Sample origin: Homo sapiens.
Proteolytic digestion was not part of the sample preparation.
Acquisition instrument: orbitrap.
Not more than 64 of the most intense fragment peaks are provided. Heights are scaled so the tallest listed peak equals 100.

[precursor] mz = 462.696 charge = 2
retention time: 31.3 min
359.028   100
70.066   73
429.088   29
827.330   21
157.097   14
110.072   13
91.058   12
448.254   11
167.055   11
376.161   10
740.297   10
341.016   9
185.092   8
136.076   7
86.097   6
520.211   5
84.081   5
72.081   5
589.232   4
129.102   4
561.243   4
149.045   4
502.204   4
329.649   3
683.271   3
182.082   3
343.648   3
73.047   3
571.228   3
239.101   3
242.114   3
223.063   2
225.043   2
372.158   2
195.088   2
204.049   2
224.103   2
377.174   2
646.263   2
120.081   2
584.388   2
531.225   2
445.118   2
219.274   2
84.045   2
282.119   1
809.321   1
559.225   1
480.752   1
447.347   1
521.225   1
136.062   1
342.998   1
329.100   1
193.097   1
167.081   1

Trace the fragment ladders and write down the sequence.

The precursor's neutral mass is 923.377 Da, given m/z 462.696 and charge 2+.

y series | from C-terminus | start H2O + H+ (19.018):
y1 182.082: +163.064 = Y
y2 239.101: +57.019 = G
y3 376.161: +137.060 = H
y5 520.211: +144.050 = a gap that could be G + S
y6 683.271: +163.060 = Y
y7 740.297: +57.026 = G
y8 827.330: +87.033 = S
MH+ minus the last y ion: 97.05 = P

Stepping through the b ions from the N-terminus, beginning from a proton (1.007):
b2 185.092: +184.085 = a gap that could be P + S
b3 242.114: +57.022 = G

Sequence with mass gaps: PSGY[gap 144.050]HGY.

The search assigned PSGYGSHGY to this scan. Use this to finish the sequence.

144.050 = GS (calculated 144.053)
Calculated mass 923.377 Da; observed 923.377 Da.

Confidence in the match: 99%
Peak labels: 70.066 -> immonium P, 110.072 -> immonium H, 136.076 -> immonium Y, 157.097 -> a2, 167.081 -> b2-H2O, 182.082 -> y1, 185.092 -> b2, 195.088 -> internal HG, 224.103 -> b3-H2O, 239.101 -> y2, 242.114 -> b3, 282.119 -> internal GSH, 343.648 -> b7++, 372.158 -> b8++, 376.161 -> y3, 502.204 -> y5-H2O, 520.211 -> y5, 531.225 -> b6-H2O, 683.271 -> y6, 740.297 -> y7, 809.321 -> y8-H2O, 827.330 -> y8